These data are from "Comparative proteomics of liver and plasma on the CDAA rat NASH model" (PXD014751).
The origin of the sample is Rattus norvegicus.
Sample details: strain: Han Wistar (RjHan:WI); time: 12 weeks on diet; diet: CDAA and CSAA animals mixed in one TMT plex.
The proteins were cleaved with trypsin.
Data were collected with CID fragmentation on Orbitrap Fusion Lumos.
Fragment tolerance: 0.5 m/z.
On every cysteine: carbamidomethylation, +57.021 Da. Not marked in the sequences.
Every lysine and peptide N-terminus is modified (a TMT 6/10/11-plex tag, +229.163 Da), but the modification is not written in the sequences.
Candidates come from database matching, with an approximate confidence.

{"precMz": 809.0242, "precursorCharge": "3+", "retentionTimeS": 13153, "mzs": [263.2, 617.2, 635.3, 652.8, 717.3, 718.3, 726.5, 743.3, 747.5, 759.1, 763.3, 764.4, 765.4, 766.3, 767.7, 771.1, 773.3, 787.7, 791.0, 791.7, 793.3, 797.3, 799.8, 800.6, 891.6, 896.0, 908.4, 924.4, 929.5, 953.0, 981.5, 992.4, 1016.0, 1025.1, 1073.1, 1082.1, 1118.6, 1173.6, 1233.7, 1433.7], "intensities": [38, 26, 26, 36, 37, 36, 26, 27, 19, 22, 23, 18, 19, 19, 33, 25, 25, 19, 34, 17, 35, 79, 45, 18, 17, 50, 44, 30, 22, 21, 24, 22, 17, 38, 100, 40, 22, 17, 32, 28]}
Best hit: FDDGEDPLDAETQQGGGSNPF
Probability: 90%
Molecular formula: C100[13C]4H150N25[15N]O41 | Precursor mass error: -2.0 ppm | Explained intensity: 64% | Protein match: DnaJ homolog subfamily C member 3 (Dnajc3, Q9R0T3) | Protein's organism: Rattus norvegicus | Neutral mass: 2424.051 Da | Order taken from the database: F1-E5, P7-L8, P20-F21
Ion assignments:
263.2 → y2
635.3 → y7
763.3 → y8
891.6 → y9
992.4 → y10
793.3 → b5
908.4 → b6
1118.6 → b8
1233.7 → b9
652.8 → b10^2
1433.7 → b11
717.3 → b11^2
767.7 → b12^2
896.0 → b14^2
924.4 → b15^2
953.0 → b16^2
981.5 → b17^2
1025.1 → b18^2
1082.1 → b19^2
759.1 → b12-H2O^2
1073.1 → b19-H2O^2
765.4 → a5
617.2 → y7-H2O or b9^2
1016.0 → b18-H2O^2 or y20-H2O^2